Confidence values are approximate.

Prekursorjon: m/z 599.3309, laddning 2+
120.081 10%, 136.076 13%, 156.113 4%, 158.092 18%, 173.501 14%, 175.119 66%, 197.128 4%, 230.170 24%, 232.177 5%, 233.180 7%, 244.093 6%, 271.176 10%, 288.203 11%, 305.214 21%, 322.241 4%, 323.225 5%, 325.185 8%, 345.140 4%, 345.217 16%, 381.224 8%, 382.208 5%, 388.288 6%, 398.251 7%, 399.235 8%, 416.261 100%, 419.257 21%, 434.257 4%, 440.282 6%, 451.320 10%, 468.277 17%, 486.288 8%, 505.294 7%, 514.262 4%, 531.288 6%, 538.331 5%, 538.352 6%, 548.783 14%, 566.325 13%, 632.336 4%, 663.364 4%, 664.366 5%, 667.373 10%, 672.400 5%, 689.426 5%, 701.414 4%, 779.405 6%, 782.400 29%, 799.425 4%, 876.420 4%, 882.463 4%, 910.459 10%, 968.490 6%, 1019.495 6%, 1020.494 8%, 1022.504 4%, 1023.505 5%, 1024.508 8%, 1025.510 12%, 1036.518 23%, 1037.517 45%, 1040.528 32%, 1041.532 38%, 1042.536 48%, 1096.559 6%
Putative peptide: [TMTpro]-NFTDQLR, probability 0.99
Mods: a TMTpro tag on the N-terminus
Mass error: -0.1 ppm
Intensity explained: 43%
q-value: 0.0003
From protein: Protein argonaute-1 (Ago1, A0A8I5Y871)
Protein positions: 478-484
Species: Rattus norvegicus
Observed mass: 1196.647 Da
Ion assignments: 416.261 = y3, 175.119 = y1, 782.400 = b4, 305.214 = cleaved tag, 419.257 = b1, 158.092 = y1-NH3, 566.325 = b2, 288.203 = y2, 120.081 = Imm-F, 667.373 = b3, 910.459 = b5, 271.176 = y2-NH3, 399.235 = y3-NH3, 398.251 = y3-H2O, 779.405 = y6, 531.288 = y4, 538.331 = a2, 345.140 = internal TDQ, 632.336 = y5, 882.463 = a5, 514.262 = y4-NH3

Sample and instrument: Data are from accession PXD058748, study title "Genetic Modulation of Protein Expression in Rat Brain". Organism of origin: Rattus norvegicus. Sample conditions: material: whole brain. The digest was prepared with trypsin. The fragmentation method was HCD, and the measurements were made on Orbitrap Fusion.